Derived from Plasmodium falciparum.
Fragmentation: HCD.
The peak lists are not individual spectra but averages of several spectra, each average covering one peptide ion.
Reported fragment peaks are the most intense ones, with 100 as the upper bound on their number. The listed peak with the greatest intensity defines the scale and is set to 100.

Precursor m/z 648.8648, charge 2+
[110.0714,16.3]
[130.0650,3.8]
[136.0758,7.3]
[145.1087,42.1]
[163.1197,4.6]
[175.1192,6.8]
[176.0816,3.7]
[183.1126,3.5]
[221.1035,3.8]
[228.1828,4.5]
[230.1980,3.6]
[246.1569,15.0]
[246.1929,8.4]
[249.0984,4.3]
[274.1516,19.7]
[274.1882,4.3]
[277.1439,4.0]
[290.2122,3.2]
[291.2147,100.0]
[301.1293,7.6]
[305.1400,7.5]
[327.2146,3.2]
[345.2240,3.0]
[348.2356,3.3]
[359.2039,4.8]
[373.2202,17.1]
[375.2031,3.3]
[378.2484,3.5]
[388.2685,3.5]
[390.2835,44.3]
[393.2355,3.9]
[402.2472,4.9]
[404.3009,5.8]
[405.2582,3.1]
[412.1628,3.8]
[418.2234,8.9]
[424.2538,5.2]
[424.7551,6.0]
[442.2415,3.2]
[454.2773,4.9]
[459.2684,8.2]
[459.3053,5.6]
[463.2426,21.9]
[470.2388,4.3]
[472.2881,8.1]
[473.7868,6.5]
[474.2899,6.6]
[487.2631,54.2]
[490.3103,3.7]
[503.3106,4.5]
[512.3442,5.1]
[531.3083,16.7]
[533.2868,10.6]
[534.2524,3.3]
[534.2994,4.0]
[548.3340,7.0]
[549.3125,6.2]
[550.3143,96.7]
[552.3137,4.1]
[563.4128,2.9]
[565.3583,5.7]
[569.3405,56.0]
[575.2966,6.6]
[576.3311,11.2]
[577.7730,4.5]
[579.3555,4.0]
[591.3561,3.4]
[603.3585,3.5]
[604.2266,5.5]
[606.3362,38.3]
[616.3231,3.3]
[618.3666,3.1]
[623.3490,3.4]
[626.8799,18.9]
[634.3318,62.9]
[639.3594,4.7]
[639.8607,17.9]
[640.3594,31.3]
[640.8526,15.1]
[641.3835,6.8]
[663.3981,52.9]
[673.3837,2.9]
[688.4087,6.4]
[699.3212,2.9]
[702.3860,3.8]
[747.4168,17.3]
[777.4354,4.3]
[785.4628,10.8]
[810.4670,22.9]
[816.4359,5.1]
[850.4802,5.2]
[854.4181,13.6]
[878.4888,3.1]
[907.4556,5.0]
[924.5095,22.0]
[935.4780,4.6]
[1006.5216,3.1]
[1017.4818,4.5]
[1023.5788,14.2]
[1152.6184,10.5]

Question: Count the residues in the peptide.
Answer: Peptide length = 8 residues.

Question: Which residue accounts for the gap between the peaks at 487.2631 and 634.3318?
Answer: A gap of 147.0687 fits phenylalanine (F), residue mass 147.0684.

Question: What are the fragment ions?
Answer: 291.21 = y1+ +K(+144.10), 390.28 = y2+ +V, 550.31 = y3+ +C(+57.02), 663.40 = y4+ +I, 810.47 = y5+ +F, 924.51 = y6+ +N, 1023.58 = y7+ +V, 274.15 = b1+ +(+144.10)-E, 373.22 = b2+ +V, 487.26 = b3+ +N, 634.33 = b4+ +F, 747.42 = b5+ +I, 1006.52 = b7+ +C(+57.02)V, 274.19 = y1-NH3+, 533.29 = y3-NH3+, 470.24 = b3-NH3+, 616.32 = b4-H2O+, 246.16 = a1+, 345.22 = a2+, 459.27 = a3+, 606.34 = a4+, 639.86 = parent-H2O++, 375.20 = internal NFI, 145.11 = intact tag, 534.30 = y3-NH3+ iso1

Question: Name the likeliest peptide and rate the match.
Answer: (+144.10)-EVNFIC(+57.02)VK(+144.10)
Match probability: 0.99
Alternative assignments: none in contention

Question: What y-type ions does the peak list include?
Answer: y1, y2, y3, y4, y5, y6 and y7.

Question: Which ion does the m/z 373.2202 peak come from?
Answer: mz=373.2202; ion=b2+; description=the first 2 residues (EV), charge 1+